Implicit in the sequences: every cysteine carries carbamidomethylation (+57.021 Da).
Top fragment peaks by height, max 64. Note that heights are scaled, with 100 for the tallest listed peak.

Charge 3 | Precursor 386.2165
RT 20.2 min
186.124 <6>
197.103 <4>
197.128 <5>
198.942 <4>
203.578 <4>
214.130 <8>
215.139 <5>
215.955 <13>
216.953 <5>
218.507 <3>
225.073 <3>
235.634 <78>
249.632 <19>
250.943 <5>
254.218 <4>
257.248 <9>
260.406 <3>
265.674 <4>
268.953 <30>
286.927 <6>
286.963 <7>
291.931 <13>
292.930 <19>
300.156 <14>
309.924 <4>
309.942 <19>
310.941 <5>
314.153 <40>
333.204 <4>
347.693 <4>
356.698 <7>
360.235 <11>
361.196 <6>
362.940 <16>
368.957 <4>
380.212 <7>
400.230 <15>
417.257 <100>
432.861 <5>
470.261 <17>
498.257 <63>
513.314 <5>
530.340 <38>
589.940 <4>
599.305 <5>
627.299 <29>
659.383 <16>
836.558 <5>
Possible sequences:
1. GRFHEIGGKR, probability 99%
Calculated mass: 1155.6261 Da | Matched intensity: 59% | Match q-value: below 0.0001 | Protein match: NADH-ubiquinone oxidoreductase 78 kDa subunit, mitochondrial (CTHT_0005960, G0RYA1) | Residues: 161-170 | Taxon: Chaetomium thermophilum | Precursor neutral mass: 1155.628 Da | Order not shown by the fragments: G1-R2, G8-R10
Peak identities: 186.124 is int. GK, 197.103 is b2-NH3, 214.130 is b2, 249.632 is b4^2, 265.674 is y5^2, 300.156 is int. EIG, 314.153 is b5^2, 333.204 is a3, 360.235 is y3, 361.196 is b3, 380.212 is precursor-H2O^3, 400.230 is y4-NH3, 417.257 is y4, 470.261 is a4, 498.257 is b4, 513.314 is y5-NH3, 530.340 is y5, 599.305 is a5, 627.299 is b5, 659.383 is y6

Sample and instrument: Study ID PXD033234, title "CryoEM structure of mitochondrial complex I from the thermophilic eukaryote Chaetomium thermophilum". Organism of origin: Thermochaetoides thermophila. Sample details: material: purified mitochondrial complex I. Protease: trypsin. Acquired on Orbitrap Fusion Lumos with HCD.